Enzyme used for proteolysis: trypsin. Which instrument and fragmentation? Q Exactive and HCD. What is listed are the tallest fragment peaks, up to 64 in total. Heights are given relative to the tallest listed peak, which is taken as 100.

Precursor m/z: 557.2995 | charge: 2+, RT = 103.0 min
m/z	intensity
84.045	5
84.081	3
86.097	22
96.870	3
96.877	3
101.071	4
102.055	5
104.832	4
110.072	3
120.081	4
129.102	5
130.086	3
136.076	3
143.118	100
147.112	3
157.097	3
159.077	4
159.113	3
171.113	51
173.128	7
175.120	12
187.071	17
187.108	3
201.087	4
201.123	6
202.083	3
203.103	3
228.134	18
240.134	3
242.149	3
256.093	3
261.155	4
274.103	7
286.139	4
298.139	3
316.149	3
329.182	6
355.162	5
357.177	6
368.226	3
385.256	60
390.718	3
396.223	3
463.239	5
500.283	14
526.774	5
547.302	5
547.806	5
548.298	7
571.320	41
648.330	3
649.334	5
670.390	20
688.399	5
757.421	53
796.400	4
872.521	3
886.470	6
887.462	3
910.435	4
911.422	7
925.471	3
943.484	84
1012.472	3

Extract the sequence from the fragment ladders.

Precursor neutral mass is 1112.584 Da (m/z 557.2995, charge state 2+).

y ladder, read from the C-terminal end, beginning with water plus a proton (19.018):
y1 175.120: +156.102 = R
y3 385.256: +210.136 = possibly L/I + P (order not shown)
y4 500.283: +115.027 = D
y5 571.320: +71.037 = A
y6 670.390: +99.070 = V
y7 757.421: +87.031 = S
y8 886.470: +129.049 = E
y9 943.484: +57.014 = G
Taking the last y ion from MH+ leaves 170.11 = possibly A + V, or G + L/I (order not shown)

The b series goes from the N-terminus, and its starting value is a proton (1.007):
b2 171.113: +170.106 = possibly A + V, or G + L/I (order not shown)
b3 228.134: +57.021 = G
b4 357.177: +129.043 = E

These singly charged ions give only part of the sequence: <gap 170.106>GESVAD<gap 210.136>R.

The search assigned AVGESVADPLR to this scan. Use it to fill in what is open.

Gap 170.106 -> AV (170.106)
Gap 210.136 -> PL (210.137)
Whole peptide: calculated 1112.583 Da, measured 1112.584.

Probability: 99%
Fragment ions:
ion	m/z
Imm-E-H2O	84.045
Imm-L/I	86.097
Imm-E	102.055
internal VG-CO	129.102
a2	143.118
internal VG	157.097
internal GE-CO	159.077
internal SV-CO	159.113
b2	171.113
y1	175.120
internal GE	187.071
internal SV	187.108
b3	228.134
internal GES-H2O	256.093
internal GES	274.103
internal VGE	286.139
internal ESV-H2O	298.139
internal ESV	316.149
a4	329.182
b4	357.177
y3-NH3	368.226
y3	385.256
y9-H2O^2+	463.239
y4	500.283
parent-H2O^2+	548.298
y5	571.320
y6	670.390
y7	757.421
y8	886.470
y9-H2O	925.471
y9	943.484